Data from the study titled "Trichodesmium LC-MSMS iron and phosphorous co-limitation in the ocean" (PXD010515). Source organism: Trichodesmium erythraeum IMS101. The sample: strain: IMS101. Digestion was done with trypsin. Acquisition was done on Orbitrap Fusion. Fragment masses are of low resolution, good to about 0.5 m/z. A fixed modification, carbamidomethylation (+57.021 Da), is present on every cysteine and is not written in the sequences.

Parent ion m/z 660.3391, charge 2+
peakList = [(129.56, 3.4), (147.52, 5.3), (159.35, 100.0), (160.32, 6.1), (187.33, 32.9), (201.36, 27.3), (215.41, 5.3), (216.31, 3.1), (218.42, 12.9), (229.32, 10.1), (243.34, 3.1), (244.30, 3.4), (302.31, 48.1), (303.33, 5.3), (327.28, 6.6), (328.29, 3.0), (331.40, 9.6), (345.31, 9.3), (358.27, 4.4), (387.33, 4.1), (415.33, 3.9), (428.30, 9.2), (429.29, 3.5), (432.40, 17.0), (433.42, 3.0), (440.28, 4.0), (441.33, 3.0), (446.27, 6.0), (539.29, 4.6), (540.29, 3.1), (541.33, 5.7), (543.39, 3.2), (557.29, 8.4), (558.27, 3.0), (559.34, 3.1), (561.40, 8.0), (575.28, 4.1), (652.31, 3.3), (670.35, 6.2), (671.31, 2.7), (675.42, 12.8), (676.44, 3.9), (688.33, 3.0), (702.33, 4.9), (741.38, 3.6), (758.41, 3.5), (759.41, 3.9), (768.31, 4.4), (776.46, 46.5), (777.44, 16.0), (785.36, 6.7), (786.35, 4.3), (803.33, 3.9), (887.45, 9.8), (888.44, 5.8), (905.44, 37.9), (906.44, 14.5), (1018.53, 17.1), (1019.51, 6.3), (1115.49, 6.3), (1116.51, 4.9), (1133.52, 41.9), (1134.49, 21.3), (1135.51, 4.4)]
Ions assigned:
- 218.42: y2
- 331.40: y3
- 432.40: y4
- 561.40: y5
- 675.42: y6
- 776.46: y7
- 905.44: y8
- 1018.53: y9
- 1133.52: y10
- 187.33: b2
- 302.31: b3
- 201.36: y2-NH3
- 543.39: y5-H2O
- 758.41: y7-H2O
- 887.45: y8-H2O
- 741.38: b7-H2O
- 159.35: a2
- 387.33: a4
- 433.42: y4 isotope
- 676.44: y6 isotope
- 777.44: y7 isotope
- 906.44: y8 isotope
- 1019.51: y9 isotope
- 1134.49: y10 isotope
Suggested sequence: SVDLETNETIAK (prob. 99%)
PTMs: none | Formula: C55H94N14O23 | Calculated monoisotopic mass: 1318.6616 Da | Precursor error: +1.5 ppm | Intensity explained: 72% | Cleavages seen: 9 of 11 | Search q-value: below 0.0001 | Taxon: Trichodesmium erythraeum